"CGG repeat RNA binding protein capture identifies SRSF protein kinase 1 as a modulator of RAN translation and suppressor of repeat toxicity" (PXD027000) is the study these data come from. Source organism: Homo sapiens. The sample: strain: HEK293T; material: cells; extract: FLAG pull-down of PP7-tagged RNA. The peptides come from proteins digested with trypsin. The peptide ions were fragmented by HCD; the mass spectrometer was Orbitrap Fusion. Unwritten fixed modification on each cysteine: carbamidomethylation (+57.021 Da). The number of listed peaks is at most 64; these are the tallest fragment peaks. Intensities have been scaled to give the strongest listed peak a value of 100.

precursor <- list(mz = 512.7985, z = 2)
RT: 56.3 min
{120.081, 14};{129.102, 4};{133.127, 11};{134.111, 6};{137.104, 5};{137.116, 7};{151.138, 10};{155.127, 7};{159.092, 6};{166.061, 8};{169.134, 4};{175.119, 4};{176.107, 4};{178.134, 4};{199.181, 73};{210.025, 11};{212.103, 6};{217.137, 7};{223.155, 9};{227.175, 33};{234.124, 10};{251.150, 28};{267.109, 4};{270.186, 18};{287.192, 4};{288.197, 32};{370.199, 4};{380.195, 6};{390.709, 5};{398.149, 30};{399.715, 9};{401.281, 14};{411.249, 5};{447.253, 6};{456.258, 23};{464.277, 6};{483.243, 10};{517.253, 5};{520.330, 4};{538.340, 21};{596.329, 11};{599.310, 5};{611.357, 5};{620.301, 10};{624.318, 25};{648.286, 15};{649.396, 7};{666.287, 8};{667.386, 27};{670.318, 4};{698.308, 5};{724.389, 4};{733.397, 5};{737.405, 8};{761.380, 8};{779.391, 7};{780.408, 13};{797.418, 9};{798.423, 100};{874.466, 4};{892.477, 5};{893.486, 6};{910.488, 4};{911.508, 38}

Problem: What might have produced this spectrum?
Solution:
#1 ILMEHIHK[+4.0251] (0.99)

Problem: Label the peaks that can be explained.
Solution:
- 798.423: y6+
- 199.181: a2+
- 911.508: y7+
- 227.175: b2+
- 288.197: y2+
- 398.149: MEH internal
- 251.150: HI internal
- 667.386: y5+
- 624.318: b5+
- 456.258: y7++
- 538.340: y4+
- 270.186: y2-H2O+
- 401.281: y3+
- 780.408: y6-H2O+
- 133.127: y1-H2O+
- 151.138: y1+
- 399.715: y6++
- 223.155: HI-CO internal
- 737.405: b6+
- 380.195: EHI internal
- 134.111: y1-NH3+
- 447.253: y7-H2O++
- 517.253: EHIH internal
- 390.709: y6-H2O++
- 267.109: EH internal
- 520.330: y4-H2O+
- 874.466: b7+

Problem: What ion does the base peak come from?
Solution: The annotation at m/z 798.423 is y6+, which stands for the last 6 residues (MEHIHK), charge 1+.

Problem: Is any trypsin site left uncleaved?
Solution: No missed cleavages.

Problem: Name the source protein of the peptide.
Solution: Large ribosomal subunit protein eL19 (RPL19, P84098), residues 137 to 144.